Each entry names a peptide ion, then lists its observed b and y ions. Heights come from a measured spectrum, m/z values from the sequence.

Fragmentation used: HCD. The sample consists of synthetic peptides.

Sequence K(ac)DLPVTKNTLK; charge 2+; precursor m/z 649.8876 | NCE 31
147.11	190	y(1)
260.20	30	y(2)
286.14	769	b(2)
399.22	450	b(3)
450.78	190	y(8)^2
475.29	80	y(4)
507.32	200	y(9)^2
520.29	20	b(9)^2
564.83	20	y(10)^2
595.34	20	b(5)
603.38	20	y(5)
704.43	180	y(6)
803.50	80	y(7)
900.55	999	y(8)
1013.64	140	y(9)
1039.58	60	b(9)
1128.66	100	y(10)
1152.66	60	b(10)

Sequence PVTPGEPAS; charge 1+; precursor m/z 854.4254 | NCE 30
197.13	240	b(2)
274.14	709	y(3)
298.18	270	b(3)
557.26	999	y(6)
581.29	390	b(6)
658.30	240	y(7)
749.38	40	b(8)

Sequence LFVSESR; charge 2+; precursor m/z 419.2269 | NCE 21
261.16	450	b(2)
289.15	30	y(5)^2
360.23	40	b(3)
362.68	30	y(6)^2
391.19	30	y(3)
478.23	350	y(4)
577.29	999	y(5)
724.36	170	y(6)

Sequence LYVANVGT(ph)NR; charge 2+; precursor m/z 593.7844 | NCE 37
175.12	160	y(1)
277.15	999	b(2)
289.16	290	y(2)
376.22	130	b(3)
447.26	10	b(4)
527.20	70	y(4)
561.30	10	b(5)
626.27	60	y(5)
740.31	100	y(6)
811.35	230	y(7)
910.41	120	y(8)
1073.48	30	y(9)

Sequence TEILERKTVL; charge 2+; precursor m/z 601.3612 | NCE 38
132.10	40	y(1)
231.10	999	b(2)
231.17	50	y(2)
344.18	140	b(3)
429.77	60	y(7)^2
435.76	10	b(7)^2
457.27	10	b(4)
460.31	30	y(4)
486.28	80	b(8)^2
535.81	20	b(9)^2
550.84	20	y(9)^2
616.41	140	y(5)
742.41	30	b(6)
745.46	360	y(6)
858.54	789	y(7)
870.50	130	b(7)
971.62	609	y(8)
1100.67	70	y(9)

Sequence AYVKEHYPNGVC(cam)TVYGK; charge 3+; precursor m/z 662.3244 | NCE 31
147.11	130	y(1)
204.13	460	y(2)
235.11	699	b(2)
334.18	90	b(3)
364.18	70	y(6)^2
364.69	130	b(6)^2
367.20	569	y(3)
446.22	140	b(7)^2
466.27	140	y(4)
499.24	20	y(9)^2
547.77	999	y(10)^2
551.77	80	b(9)^2
567.31	140	y(5)
580.28	120	b(10)^2
591.31	100	b(5)
629.30	240	y(11)^2
629.81	180	b(11)^2
697.83	40	y(12)^2
709.83	30	b(12)^2
727.34	549	y(6)
728.37	779	b(6)
760.35	70	b(13)^2
762.35	40	y(13)^2
809.89	40	b(14)^2
826.41	509	y(7)
875.93	529	y(15)^2
883.43	400	y(8)
891.44	659	b(7)
957.46	70	y(16)^2
997.48	320	y(9)
1094.53	579	y(10)
1159.55	30	b(10)
1257.59	70	y(11)
1258.62	70	b(11)

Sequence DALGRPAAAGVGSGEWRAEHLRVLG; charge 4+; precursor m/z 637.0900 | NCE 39
187.07	190	b(2)
189.12	20	y(2)
300.16	20	b(3)
347.72	10	y(6)^2
376.71	30	b(8)^2
412.22	30	b(9)^2
440.74	20	b(10)^2
444.29	50	y(4)
503.94	30	y(13)^3
513.28	60	b(5)
525.81	10	y(9)^2
557.38	50	y(5)
610.33	30	b(6)
618.85	290	y(10)^2
681.37	90	b(7)
683.37	30	y(11)^2
694.44	140	y(6)
711.88	150	y(12)^2
730.39	30	y(21)^3
749.40	270	y(22)^3
752.40	130	b(8)
755.40	200	y(13)^2
783.91	999	y(14)^2
787.10	330	y(23)^3
810.78	20	y(24)^3
823.44	70	b(9)
833.44	100	y(15)^2
861.96	220	y(16)^2
880.46	420	b(10)
894.52	90	y(8)
897.47	90	y(17)^2
932.99	30	y(18)^2
968.51	30	y(19)^2
979.53	30	b(11)
1017.04	150	y(20)^2
1123.59	30	b(13)

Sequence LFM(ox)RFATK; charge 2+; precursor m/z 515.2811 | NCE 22
147.11	519	y(1)
248.16	509	y(2)
261.16	300	b(2)
385.20	80	y(6)^2
442.23	240	b(7)^2
458.74	599	y(7)^2
622.37	80	y(5)
711.36	120	b(5)
769.40	509	y(6)
782.40	609	b(6)
883.45	999	b(7)
916.47	190	y(7)

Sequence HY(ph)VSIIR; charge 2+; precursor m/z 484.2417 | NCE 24
175.12	350	y(1)
288.20	110	y(2)
381.10	559	b(2)
401.29	30	y(3)
480.16	100	b(3)
488.32	160	y(4)
567.20	50	b(4)
587.39	679	y(5)
680.28	200	b(5)
793.36	210	b(6)
830.42	999	y(6)

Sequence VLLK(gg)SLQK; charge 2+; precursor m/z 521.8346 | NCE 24
147.11	140	y(1)
213.16	470	b(2)
275.17	50	y(2)
326.24	70	b(3)
388.26	30	y(3)
415.76	380	y(6)^2
472.30	250	y(7)^2
475.29	170	y(4)
568.38	90	b(4)
655.41	30	b(5)
717.43	420	y(5)
768.50	30	b(6)
830.51	999	y(6)
896.56	90	b(7)
943.59	130	y(7)

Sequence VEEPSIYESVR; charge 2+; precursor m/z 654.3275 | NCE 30
175.12	30	y(1)
229.12	569	b(2)
274.19	10	y(2)
358.16	110	b(3)
361.22	70	y(3)
475.75	440	y(8)^2
490.26	120	y(4)
540.27	10	y(9)^2
653.33	420	y(5)
766.41	100	y(6)
853.44	200	y(7)
950.49	999	y(8)
1079.54	300	y(9)
1208.58	40	y(10)

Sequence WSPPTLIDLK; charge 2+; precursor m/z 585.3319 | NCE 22
260.20	50	y(2)
274.12	110	b(2)
375.22	20	y(3)
448.78	999	y(8)^2
492.29	10	y(9)^2
799.49	30	y(7)
896.55	170	y(8)
983.58	20	y(9)